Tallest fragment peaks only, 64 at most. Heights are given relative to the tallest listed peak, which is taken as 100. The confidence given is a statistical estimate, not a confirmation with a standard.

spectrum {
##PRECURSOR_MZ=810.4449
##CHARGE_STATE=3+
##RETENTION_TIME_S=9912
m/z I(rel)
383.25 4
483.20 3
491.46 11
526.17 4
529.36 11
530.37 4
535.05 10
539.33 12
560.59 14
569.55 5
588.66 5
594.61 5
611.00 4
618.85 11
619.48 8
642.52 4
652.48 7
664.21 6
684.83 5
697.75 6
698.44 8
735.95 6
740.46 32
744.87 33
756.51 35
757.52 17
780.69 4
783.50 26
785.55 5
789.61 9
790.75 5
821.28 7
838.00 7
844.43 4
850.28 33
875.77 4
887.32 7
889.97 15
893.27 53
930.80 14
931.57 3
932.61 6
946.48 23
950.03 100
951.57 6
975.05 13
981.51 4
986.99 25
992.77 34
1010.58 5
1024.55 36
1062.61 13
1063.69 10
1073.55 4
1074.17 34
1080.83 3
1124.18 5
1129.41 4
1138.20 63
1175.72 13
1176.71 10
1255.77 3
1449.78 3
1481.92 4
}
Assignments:
383.25 y3 +VQH
539.33 y5 +GV
652.48 y6 +I
1062.61 y9 +LC[+57.0215]H
1175.72 y10 +L
588.66 y10++
529.36 b3 +[+229.1629]-ALD
642.52 b4 +I
756.51 b5 +N
981.51 b7 +PQ
491.46 b7++
535.05 b8++ +S
740.46 b12++
889.97 b14++ +C[+57.0215]H
946.48 b15++ +I
1024.55 b17++ +GV
1073.55 b18++ +V
618.85 b10-H2O++
530.37 b3 isotope
757.52 b5 isotope
1063.69 y9 isotope
1176.71 y10 isotope
Best hit: [+229.1629]-ALDINPQSSVLLC[+57.0215]HIGVVQH (99%)
Formula: C104[13C]4H178N29[15N]O31S
Monoisotopic mass: 2428.3100 Da
Precursor error: +1.2 ppm
Explained intensity: 33%
Bonds covered: 12 of 19
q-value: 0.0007
From protein: Cell division cycle protein 27 homolog (CDC27, P30260)
Protein's organism: Homo sapiens
Termini: one end was not made by the enzyme
Residues the ladder does not order: A1-D3, P6-Q7, S9-V10, C13-H14, G16-V17, Q19-H20

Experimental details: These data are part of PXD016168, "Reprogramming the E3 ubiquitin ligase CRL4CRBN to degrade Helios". Derived from Homo sapiens. Sample details: run type: fraction series; strain: Jurkat; material: cells; health: T-cell acute lymphoblastic leukemia cell line; time: 4 hours; tmt channels: vehicle (DMSO) x3, ALV1 1 µM, ALV2 1 µM; fraction: 16. The protease used was trypsin. The measurements used Orbitrap Fusion Lumos as the mass spectrometer and CID for fragmentation. Fragment tolerance: 0.5 m/z.